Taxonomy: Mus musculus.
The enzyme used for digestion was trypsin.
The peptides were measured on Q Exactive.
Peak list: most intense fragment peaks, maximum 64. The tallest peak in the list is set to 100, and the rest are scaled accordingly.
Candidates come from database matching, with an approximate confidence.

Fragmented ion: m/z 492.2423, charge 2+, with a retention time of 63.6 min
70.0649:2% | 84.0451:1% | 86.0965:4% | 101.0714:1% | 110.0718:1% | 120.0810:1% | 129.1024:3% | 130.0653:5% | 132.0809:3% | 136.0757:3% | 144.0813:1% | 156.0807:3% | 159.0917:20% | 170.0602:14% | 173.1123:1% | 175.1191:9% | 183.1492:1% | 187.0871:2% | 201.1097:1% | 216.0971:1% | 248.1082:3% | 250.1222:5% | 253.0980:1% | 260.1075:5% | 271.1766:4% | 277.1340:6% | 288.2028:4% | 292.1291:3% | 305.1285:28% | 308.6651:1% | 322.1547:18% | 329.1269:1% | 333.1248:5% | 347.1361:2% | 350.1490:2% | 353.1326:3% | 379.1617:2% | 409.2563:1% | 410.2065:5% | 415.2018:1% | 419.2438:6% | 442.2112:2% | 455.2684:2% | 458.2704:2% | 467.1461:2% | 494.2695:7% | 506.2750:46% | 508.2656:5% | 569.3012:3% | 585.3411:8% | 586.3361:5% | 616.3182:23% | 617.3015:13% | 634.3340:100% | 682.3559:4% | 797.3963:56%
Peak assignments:
m/z 634.3340: y5
m/z 797.3963: y6
m/z 506.2750: y4
m/z 616.3182: y5-H2O
m/z 159.0917: immonium W
m/z 322.1547: a2
m/z 617.3015: y5-NH3
m/z 175.1191: y1
m/z 419.2438: y3
m/z 86.0965: immonium L/I
m/z 288.2028: y2
m/z 271.1766: y2-NH3
m/z 292.1291: internal-YQ
m/z 136.0757: immonium Y
m/z 350.1490: b2
m/z 347.1361: internal-QSM
m/z 379.1617: internal-YQS
m/z 84.0451: immonium Q-NH3
m/z 216.0971: internal-QS
m/z 101.0714: immonium Q
m/z 308.6651: y5-H2O^2
m/z 329.1269: internal-QSM-H2O
Peptide call: WYQSMIR, probability 99%
Modifications: none | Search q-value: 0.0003 | Protein: Amelogenin, X isoform (Amelx, P63277) | Location: 55-61 | Species: Mus musculus | Order not shown by the fragments: none